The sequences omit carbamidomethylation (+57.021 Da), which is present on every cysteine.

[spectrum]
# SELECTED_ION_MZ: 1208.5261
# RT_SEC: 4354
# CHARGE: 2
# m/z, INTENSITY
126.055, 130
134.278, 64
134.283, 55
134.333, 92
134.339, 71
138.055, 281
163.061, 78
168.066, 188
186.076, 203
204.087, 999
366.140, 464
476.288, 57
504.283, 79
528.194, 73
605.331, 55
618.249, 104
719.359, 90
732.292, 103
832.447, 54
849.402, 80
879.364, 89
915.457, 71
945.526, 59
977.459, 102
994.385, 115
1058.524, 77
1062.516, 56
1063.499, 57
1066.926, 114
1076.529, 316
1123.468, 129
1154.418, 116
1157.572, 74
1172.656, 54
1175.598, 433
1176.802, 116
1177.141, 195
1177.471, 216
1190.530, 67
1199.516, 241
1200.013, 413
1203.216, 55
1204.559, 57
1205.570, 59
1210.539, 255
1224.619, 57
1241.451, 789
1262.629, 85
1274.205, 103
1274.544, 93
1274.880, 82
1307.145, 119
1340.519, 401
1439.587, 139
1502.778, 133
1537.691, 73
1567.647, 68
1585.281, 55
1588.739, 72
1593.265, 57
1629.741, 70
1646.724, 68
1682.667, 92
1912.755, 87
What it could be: {"GILGYTEDQVVSCDFNSNSHSS": "firm"}
Modified residues: only the fixed ones | Elemental formula: C100H150N28O40S | Monoisotopic mass: 2415.0285 Da | Explained intensity: 46% | Backbone bonds with an ion: 14 of 21
Ion assignments:
* 1241.451 = y11+
* 1175.598 = b11+
* 1200.013 = parent-NH3++
* 1340.519 = y12+
* 1076.529 = b10+
* 1199.516 = parent-H2O++
* 1439.587 = y13+
* 1123.468 = y20++
* 1154.418 = y10+
* 994.385 = y9+
* 1066.926 = y19++
* 618.249 = y6+
* 732.292 = y7+
* 977.459 = b9+
* 1682.667 = y15+
* 879.364 = y8+
* 1912.755 = y17+
* 1262.629 = b12+
* 849.402 = b8+
* 504.283 = b5+
* 1058.524 = b10-H2O+
* 1537.691 = b14+
* 1567.647 = y14+
* 476.288 = a5+
* 605.331 = b6+

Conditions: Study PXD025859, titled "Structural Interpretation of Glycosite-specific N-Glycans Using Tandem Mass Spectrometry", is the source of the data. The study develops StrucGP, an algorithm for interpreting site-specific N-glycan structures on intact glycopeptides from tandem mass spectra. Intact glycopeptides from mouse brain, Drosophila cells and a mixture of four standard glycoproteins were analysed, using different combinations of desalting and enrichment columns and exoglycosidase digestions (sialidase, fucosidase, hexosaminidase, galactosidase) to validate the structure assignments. Proteins reduced (DTT), alkylated (iodoacetamide), trypsin digested twice, desalted on C18/HLB; intact glycopeptides enriched by Oasis MAX and/or ZIC-HILIC in different orders; some treated with exoglycosidases; LC-MS/MS on Orbitrap Fusion Lumos with stepped collision energy. Experimental condition: organism: Mus musculus; material: brain; treatment: sialidase. Proteolysis was carried out with trypsin. Peptides were fragmented with HCD and the spectra were recorded on Orbitrap Fusion Lumos.